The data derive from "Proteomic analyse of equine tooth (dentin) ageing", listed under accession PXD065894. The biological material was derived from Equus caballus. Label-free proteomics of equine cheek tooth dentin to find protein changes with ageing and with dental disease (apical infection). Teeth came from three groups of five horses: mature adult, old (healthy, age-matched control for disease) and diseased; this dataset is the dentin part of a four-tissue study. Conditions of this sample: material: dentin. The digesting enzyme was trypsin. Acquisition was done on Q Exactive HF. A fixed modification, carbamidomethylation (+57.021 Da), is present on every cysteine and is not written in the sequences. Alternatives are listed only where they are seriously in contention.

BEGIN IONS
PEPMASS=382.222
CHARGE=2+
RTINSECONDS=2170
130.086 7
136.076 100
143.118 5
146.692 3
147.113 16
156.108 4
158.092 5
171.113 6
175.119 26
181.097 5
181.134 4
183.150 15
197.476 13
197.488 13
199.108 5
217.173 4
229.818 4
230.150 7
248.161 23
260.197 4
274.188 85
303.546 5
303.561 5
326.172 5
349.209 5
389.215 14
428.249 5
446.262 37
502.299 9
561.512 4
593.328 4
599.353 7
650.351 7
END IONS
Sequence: LGFPTTK - 99%
Modifications: none
Chemical formula: C36H58N8O10
Calculated monoisotopic mass: 762.4276 Da
Explained intensity: 27%
Cleavages seen: 6 of 6
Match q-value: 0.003
Specificity: one end was not made by the enzyme
Order taken from the database: none
Peak annotations:
y1-NH3	130.086
a2	143.118
y1	147.113
b2	171.113
y2-H2O	230.150
y2	248.161
y3	349.209
y4-H2O	428.249
y4	446.262
y5	593.328
y6	650.351